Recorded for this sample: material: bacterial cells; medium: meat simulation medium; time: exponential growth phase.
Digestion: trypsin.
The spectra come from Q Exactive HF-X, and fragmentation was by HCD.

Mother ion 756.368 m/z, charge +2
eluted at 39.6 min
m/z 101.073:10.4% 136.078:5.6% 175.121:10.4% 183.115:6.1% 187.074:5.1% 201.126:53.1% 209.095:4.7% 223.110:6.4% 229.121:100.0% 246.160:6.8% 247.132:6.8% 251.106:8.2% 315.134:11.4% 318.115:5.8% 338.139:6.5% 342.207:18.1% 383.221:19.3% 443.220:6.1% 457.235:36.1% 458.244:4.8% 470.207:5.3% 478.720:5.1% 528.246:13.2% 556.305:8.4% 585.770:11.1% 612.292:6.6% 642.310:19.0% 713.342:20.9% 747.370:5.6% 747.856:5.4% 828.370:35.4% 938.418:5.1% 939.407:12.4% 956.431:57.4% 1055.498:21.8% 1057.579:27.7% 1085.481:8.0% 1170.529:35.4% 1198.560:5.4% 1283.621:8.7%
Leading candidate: DLLDVQDTNDHAR
Estimated confidence: 99%
Alternative assignments: nothing close
PTMs: none; Formula: C61H98N20O25; Bond coverage: 10 of 12; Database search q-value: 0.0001; Measured neutral mass: 1510.721 Da
Peak labels: 175.121 -> y1 +R, 246.160 -> y2 +A, 383.221 -> y3 +H, 612.292 -> y5 +ND, 713.342 -> y6 +T, 828.370 -> y7 +D, 956.431 -> y8 +Q, 478.720 -> y8^2, 1055.498 -> y9 +V, 1170.529 -> y10 +D, 585.770 -> y10^2, 1283.621 -> y11 +L, 642.310 -> y11^2, 229.121 -> b2 +DL, 342.207 -> b3 +L, 457.235 -> b4 +D, 556.305 -> b5 +V, 938.418 -> y8-H2O, 939.407 -> y8-NH3, 470.207 -> y8-NH3^2, 201.126 -> a2, 747.856 -> parent-NH3^2, 101.073 -> immonium Q